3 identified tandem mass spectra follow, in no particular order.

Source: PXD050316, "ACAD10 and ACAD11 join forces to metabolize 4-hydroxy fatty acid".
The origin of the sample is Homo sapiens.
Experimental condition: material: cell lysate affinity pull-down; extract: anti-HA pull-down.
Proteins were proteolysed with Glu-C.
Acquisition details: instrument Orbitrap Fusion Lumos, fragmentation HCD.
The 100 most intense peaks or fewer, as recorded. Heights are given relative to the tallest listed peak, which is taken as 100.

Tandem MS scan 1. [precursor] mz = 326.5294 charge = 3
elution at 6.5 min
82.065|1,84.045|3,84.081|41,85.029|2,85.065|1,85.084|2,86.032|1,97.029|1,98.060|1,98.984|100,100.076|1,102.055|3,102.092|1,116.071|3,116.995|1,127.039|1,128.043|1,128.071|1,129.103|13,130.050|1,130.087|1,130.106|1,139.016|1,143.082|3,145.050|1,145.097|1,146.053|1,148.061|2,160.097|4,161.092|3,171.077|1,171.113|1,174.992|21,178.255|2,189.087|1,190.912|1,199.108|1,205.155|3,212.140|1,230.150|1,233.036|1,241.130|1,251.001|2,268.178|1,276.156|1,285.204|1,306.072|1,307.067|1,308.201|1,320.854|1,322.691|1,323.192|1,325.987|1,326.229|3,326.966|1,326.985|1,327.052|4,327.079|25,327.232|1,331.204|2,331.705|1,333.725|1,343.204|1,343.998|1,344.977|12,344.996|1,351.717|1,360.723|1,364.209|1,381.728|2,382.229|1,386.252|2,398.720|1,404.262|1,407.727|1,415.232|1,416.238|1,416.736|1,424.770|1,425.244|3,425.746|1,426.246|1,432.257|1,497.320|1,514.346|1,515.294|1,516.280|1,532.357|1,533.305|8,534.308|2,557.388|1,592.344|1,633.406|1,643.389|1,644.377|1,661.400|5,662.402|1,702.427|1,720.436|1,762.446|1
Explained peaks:
m/z 148.061: y1 +E
m/z 276.156: y2 +K
m/z 432.257: y3 +R
m/z 533.305: y4 +T
m/z 661.400: y5 +K
m/z 331.204: y5^2
m/z 762.446: y6 +T
m/z 381.728: y6^2
m/z 425.244: y7^2 +S
m/z 702.427: b6
m/z 351.717: b6^2
m/z 130.050: y1-H2O
m/z 415.232: y3-NH3
m/z 515.294: y4-H2O
m/z 516.280: y4-NH3
m/z 643.389: y5-H2O
m/z 644.377: y5-NH3
m/z 322.691: y5-NH3^2
m/z 416.238: y7-H2O^2
m/z 199.108: b2-NH3
m/z 343.204: b6-NH3^2
m/z 320.854: prec-NH3^3
m/z 84.045: imm(E-H2O)
m/z 84.081: imm(K-NH3)
m/z 102.055: imm(E)
m/z 85.084: imm(K-NH3) M+1
m/z 323.192: y5-NH3^2 M+1
m/z 331.705: y5^2 M+1
m/z 382.229: y6^2 M+1
m/z 425.746: y7^2 M+1
m/z 426.246: y7^2 M+2
m/z 534.308: y4 M+1
m/z 662.402: y5 M+1
Suggested sequence: KSTKTRKE
Posterior probability: 85%
Elemental formula: C40H76N14O14
Mass error: -0.2 ppm

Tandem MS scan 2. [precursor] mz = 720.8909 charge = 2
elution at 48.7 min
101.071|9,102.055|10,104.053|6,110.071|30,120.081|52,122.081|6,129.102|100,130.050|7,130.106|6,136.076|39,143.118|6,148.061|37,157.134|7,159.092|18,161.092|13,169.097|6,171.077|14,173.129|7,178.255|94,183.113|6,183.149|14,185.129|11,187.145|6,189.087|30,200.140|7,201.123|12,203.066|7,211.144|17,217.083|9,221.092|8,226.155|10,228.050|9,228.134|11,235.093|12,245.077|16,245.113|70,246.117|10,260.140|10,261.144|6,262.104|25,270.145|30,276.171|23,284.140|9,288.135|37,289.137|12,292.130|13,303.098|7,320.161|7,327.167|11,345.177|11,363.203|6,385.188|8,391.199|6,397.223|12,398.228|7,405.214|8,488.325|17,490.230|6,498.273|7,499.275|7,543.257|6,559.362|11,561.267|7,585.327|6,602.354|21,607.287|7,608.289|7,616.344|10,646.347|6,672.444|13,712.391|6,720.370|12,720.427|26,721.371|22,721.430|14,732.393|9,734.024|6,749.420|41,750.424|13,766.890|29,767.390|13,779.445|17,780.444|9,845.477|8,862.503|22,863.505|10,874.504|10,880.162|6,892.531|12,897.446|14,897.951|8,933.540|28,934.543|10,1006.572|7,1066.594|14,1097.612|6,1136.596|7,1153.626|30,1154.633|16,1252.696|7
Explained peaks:
m/z 148.061: y1 +E
m/z 262.104: y2 +N
m/z 602.354: y5 +KVL
m/z 749.420: y6 +F
m/z 862.503: y7 +I
m/z 933.540: y8 +A
m/z 1153.626: y10 +GY
m/z 1252.696: y11 +V
m/z 189.087: b2 +TS
m/z 345.177: b4 +VG
m/z 1066.594: b10
m/z 130.050: y1-H2O
m/z 245.077: y2-NH3
m/z 585.327: y5-NH3
m/z 732.393: y6-NH3
m/z 845.477: y7-NH3
m/z 1136.596: y10-NH3
m/z 171.077: b2-H2O
m/z 270.145: b3-H2O
m/z 327.167: b4-H2O
m/z 490.230: b5-H2O
m/z 561.267: b6-H2O
m/z 161.092: a2
m/z 292.130: int. GYA
m/z 320.161: int. VGY
m/z 391.199: int. VGYA
m/z 405.214: int. GYAI
m/z 488.325: int. IFKV
m/z 102.055: imm(E)
m/z 120.081: imm(F)
m/z 136.076: imm(Y)
m/z 750.424: y6 M+1
m/z 863.505: y7 M+1
m/z 934.543: y8 M+1
m/z 1154.633: y10 M+1
Suggested sequence: TSVGYAIFKVLNE
Posterior probability: 99%
Elemental formula: C67H105N15O20
Mass error: +0.8 ppm

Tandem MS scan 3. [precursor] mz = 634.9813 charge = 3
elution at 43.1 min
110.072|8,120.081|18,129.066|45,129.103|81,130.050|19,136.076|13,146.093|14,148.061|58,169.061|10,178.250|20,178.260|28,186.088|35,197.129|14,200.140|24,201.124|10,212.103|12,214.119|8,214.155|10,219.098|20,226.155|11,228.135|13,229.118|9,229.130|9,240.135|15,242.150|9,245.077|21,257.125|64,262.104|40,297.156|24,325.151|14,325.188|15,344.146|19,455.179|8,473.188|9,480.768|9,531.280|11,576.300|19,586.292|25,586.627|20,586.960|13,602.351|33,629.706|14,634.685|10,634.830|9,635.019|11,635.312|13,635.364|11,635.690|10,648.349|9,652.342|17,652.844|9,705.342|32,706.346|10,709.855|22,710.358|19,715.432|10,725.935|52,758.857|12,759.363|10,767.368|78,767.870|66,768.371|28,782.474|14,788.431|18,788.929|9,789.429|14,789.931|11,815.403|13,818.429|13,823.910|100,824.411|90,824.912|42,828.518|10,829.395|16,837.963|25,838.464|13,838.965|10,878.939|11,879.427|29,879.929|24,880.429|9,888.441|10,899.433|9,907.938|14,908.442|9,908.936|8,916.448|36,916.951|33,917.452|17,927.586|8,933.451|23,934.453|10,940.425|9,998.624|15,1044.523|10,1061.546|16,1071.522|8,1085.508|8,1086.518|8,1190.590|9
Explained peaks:
m/z 148.061: y1 +E
m/z 262.104: y2 +N
m/z 576.300: y5 +KSV
m/z 705.342: y6 +E
m/z 818.429: y7 +I
m/z 933.451: y8 +D
m/z 1061.546: y9 +K
m/z 531.280: y9^2
m/z 1190.590: y10 +E
m/z 652.342: y11^2 +L
m/z 709.855: y12^2 +D
m/z 767.368: y13^2 +D
m/z 823.910: y14^2 +I
m/z 916.448: y16^2 +GQ
m/z 129.066: b2 +AG
m/z 257.125: b3 +Q
m/z 1085.508: b10
m/z 130.050: y1-H2O
m/z 245.077: y2-NH3
m/z 344.146: y3-NH3
m/z 1044.523: y9-NH3
m/z 758.857: y13-NH3^2
m/z 815.403: y14-NH3^2
m/z 878.939: y15-H2O^2
m/z 879.427: y15-NH3^2
m/z 907.938: y16-NH3^2
m/z 229.130: a3
m/z 186.088: int. GQ
m/z 201.124: int. ID-CO
m/z 214.119: int. VN
m/z 214.155: int. QI-CO
m/z 229.118: int. ID
m/z 242.150: int. QI
m/z 473.188: int. DDLE
m/z 652.844: y11^2 M+1
m/z 706.346: y6 M+1
m/z 710.358: y12^2 M+1
m/z 759.363: y13-NH3^2 M+1
m/z 767.870: y13^2 M+1
m/z 768.371: y13^2 M+2
m/z 824.411: y14^2 M+1
m/z 824.912: y14^2 M+2
m/z 879.929: y15-NH3^2 M+1
m/z 880.429: y15-NH3^2 M+2
m/z 908.442: y16-NH3^2 M+1
m/z 908.936: y16-NH3^2 M+2
m/z 916.951: y16^2 M+1
m/z 917.452: y16^2 M+2
m/z 934.453: y8 M+1
m/z 1086.518: b10 M+1
Suggested sequence: AGQIDDLEKDIEKSVNE
Posterior probability: 99%
Elemental formula: C79H131N21O33
Mass error: +0.1 ppm